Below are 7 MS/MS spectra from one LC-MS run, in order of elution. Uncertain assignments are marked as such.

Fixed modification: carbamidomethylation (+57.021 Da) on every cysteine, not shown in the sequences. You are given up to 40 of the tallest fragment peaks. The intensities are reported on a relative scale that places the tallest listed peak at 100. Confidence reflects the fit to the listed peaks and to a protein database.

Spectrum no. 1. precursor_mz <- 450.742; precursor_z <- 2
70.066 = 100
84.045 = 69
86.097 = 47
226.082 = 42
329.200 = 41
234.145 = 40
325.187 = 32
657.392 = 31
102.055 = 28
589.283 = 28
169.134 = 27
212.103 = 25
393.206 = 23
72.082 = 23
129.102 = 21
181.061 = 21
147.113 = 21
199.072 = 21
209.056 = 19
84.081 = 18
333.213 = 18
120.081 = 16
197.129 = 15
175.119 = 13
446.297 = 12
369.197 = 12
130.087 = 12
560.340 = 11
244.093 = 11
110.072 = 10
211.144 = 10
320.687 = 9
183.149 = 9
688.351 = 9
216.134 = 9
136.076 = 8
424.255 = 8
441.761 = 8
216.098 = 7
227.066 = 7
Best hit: ENPNLVSK, probability 95%
Bonds covered: 6 of 7
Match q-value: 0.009
Protein: Carboxypeptidase A1 (CPA1, A0A671V027)
Marked peaks:
y(1)	147.113
y(2)	234.145
y(3)	333.213
y(4)	446.297
y(5)	560.340
y(6)	657.392
y(6)^2	329.200
b(2)	244.093
y(1)-H2O	129.102
y(1)-NH3	130.087
y(2)-H2O	216.134
y(6)-NH3^2	320.687
b(2)-H2O	226.082
b(2)-NH3	227.066
a(1)	102.055
a(2)	216.098
internal NP	212.103
internal PNL	325.187
internal PNLV	424.255
imm P	70.066
imm V	72.082
imm E-H2O	84.045
imm K-NH3	84.081
imm L/I	86.097

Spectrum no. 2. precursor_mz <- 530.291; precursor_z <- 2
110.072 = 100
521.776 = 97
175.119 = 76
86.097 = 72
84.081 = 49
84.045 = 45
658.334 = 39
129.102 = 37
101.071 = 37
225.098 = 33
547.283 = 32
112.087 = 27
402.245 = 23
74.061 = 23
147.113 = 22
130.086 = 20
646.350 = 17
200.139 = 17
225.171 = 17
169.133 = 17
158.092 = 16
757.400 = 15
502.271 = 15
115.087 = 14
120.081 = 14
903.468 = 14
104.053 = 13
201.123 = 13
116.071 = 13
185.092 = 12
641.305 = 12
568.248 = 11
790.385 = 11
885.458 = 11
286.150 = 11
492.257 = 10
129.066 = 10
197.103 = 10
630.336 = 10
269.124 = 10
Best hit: RLQMEVQR, probability 90%
Bonds covered: 5 of 7
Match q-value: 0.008
Protein: VAMP associated protein B and C (VAPB, A0A671VWK3)
Marked peaks:
y(1)	175.119
y(3)	402.245
y(6)	790.385
y(7)	903.468
b(5)	658.334
b(6)	757.400
b(7)	885.458
y(1)-NH3	158.092
y(2)-NH3	286.150
b(5)-NH3	641.305
a(5)	630.336
prec-NH3^2	521.776
imm E-H2O	84.045
imm L/I	86.097
imm Q	101.071
imm M	104.053
imm R-NH3	112.087

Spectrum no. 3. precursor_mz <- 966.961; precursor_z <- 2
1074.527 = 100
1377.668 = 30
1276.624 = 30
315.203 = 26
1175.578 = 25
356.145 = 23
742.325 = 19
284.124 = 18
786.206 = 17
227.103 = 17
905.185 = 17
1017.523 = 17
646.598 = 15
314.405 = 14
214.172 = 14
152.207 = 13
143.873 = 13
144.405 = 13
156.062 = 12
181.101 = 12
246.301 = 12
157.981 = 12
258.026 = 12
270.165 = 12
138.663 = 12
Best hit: no peptide assigned

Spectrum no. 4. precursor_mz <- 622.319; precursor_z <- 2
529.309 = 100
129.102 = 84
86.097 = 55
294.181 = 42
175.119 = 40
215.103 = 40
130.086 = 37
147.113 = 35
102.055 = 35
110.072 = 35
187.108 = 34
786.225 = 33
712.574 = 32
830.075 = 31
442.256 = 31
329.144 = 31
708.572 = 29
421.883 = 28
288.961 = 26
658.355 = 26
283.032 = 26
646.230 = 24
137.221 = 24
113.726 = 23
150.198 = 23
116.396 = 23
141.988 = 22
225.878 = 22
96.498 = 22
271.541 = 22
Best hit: no peptide assigned

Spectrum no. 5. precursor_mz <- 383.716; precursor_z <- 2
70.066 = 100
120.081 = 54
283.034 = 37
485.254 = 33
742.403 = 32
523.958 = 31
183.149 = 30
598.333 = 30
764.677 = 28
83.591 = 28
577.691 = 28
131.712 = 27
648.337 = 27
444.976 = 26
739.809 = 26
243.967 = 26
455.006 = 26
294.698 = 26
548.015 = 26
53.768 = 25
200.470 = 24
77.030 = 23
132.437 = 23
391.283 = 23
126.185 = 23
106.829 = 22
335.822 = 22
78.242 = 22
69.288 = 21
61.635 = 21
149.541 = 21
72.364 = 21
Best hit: not identified

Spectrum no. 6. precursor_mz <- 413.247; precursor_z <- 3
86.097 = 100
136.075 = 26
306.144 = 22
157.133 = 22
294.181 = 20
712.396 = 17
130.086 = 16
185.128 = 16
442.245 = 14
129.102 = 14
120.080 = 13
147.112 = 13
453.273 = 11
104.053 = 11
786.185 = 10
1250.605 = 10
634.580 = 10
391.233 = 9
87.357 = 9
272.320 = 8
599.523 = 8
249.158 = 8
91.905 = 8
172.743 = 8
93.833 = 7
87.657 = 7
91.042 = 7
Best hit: no reliable match

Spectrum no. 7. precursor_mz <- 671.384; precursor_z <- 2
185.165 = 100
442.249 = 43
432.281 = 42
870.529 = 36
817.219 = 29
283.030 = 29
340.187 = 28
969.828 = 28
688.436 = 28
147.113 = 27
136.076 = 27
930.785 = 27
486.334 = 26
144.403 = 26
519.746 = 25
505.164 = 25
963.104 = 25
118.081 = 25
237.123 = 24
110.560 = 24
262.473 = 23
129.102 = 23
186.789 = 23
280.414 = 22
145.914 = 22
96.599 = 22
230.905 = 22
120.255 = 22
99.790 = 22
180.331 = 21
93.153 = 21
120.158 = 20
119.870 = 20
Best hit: none found

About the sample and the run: Organism: Sparus aurata. Liver proteins extracted in urea/thiourea/CHAPS, cleaned up, SP3 digestion with Trypsin/LysC; 500 ng peptides on nanoLC (50 cm C18 EASY-Spray) coupled to Q Exactive, positive-mode DDA top-10 HCD, label-free. The digestion used trypsin. The instrument in this experiment was Q Exactive.